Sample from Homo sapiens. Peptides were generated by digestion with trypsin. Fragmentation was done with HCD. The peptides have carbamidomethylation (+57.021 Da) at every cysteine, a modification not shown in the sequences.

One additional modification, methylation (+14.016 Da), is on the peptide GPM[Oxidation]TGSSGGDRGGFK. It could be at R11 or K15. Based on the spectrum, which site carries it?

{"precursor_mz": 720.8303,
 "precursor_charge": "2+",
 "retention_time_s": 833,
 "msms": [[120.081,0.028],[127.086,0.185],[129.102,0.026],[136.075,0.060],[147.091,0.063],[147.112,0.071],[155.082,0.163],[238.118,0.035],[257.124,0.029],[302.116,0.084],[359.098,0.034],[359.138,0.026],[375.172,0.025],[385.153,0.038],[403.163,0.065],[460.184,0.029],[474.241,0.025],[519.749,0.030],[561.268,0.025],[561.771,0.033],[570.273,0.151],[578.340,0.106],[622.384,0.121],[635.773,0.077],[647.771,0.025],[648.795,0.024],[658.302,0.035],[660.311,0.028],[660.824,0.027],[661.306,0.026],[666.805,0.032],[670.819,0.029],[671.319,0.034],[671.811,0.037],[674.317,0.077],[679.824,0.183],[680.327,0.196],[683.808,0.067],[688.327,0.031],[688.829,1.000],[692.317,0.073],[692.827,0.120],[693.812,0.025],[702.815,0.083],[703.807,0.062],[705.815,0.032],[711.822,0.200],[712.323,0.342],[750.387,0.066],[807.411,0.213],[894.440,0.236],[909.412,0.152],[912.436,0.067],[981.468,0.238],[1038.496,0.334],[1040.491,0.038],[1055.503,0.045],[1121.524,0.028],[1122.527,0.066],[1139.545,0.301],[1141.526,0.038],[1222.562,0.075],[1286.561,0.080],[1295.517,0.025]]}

Answer: R11 (GPM[Oxidation]TGSSGGDR[Methyl]GGFK). The signal assigned to y1 at 147.112 and b14++ at 647.771 is compatible with R11 and not with K15.

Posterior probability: 0.99
Peak assignments:
  120.081 imm F
  127.086 a2
  129.102 y1-H2O
  147.112 y1
  155.082 b2
  238.118 b3-CH4SO
  302.116 b3
  385.153 b4-H2O
  403.163 b4
  460.184 b5
  519.749 y11++
  561.268 y12-H2O++
  561.771 y12-H2O++ iso1
  570.273 y12++
  578.340 y5
  647.771 b14++
  683.808 y14-NH3++
  688.829 precursor-CH4SO++
  692.317 y14++
  711.822 precursor-H2O++
  712.323 precursor-H2O++ iso1
  750.387 y7
  807.411 y8
  894.440 y9
  981.468 y10
  1038.496 y11
  1121.524 y12-H2O
  1139.545 y12